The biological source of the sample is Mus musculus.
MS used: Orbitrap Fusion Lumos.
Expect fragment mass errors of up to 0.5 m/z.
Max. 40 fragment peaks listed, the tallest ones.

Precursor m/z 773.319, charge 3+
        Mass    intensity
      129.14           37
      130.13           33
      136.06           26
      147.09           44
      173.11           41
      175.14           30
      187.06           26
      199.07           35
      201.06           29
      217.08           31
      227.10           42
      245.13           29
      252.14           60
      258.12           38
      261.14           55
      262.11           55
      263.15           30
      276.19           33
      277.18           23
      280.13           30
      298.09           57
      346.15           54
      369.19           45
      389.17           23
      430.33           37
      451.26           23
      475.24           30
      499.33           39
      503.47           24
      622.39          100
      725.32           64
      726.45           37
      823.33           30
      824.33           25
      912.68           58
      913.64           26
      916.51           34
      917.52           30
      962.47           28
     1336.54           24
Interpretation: unknown